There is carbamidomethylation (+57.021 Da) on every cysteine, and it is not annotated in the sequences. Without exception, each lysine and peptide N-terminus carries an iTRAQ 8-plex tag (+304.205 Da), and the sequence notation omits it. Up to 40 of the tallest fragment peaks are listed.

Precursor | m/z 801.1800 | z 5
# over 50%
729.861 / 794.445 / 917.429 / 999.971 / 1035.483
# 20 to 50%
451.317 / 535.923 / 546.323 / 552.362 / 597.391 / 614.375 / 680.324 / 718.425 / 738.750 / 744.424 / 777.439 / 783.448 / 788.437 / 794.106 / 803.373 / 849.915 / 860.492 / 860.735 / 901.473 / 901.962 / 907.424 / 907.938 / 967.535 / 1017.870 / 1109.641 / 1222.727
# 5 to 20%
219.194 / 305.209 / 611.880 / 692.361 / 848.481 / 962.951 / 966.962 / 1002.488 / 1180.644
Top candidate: YLDDHPGGAEVM(ox)LDVAGQDADEFFEDIGHSK
Conf.: 0.90
Calculated mass: 4000.8887 Da
Intensity explained: 42%
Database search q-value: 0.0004
Source protein: Cytochrome b5 (PHATRDRAFT_30770, B7GCG7)
Measured neutral mass: 4000.864 Da
Order not fixed by the main ion series: Y1-E10, L13-D14, G17-Q18, A20-E22, F23-S30
Marked peaks:
305.21  tag ion
451.32  y1
680.32  b10++
692.36  y9++
729.86  b11++
803.37  b12++
849.92  y12++
907.42  y13++
917.43  b14++
962.95  y14-NH3++
966.96  b15++
999.97  y15++
1002.49  b16++
1035.48  y16++

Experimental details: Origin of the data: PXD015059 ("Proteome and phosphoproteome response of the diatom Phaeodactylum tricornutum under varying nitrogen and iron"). The sample under study is from Phaeodactylum tricornutum. Experimental condition: material: cells. The digesting enzyme was trypsin. The measurements were made on LTQ Orbitrap Velos.